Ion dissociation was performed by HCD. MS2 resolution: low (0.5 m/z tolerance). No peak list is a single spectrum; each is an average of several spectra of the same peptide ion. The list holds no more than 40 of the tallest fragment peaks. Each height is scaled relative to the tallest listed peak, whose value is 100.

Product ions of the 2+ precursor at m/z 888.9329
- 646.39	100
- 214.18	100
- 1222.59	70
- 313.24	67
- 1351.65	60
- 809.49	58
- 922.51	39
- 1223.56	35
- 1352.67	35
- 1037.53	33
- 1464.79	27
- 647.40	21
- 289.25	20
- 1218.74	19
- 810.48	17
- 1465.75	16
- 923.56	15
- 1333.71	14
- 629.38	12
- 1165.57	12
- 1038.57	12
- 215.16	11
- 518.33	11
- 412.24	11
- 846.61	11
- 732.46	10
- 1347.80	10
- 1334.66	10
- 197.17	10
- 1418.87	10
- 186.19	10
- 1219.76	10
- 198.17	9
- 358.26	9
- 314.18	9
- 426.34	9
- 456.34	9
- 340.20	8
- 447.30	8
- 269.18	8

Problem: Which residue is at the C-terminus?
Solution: Arginine (R).

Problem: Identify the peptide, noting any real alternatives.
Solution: VNVIEGQDIYPMENR
Certainty: confident, 99%

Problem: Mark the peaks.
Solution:
a2	186.19
b2-NH3	197.17
b2	214.18
y2	289.25
b3	313.24
b4	426.34
y5-NH3	629.38
y5	646.39
y5 M+1	647.40
y6	809.49
y6 M+1	810.48
y7	922.51
y7 M+1	923.56
y8	1037.53
y8 M+1	1038.57
y9	1165.57
y10	1222.59
y10 M+1	1223.56
y11-H2O	1333.71
y11	1351.65
y11 M+1	1352.67
y12	1464.79
y12 M+1	1465.75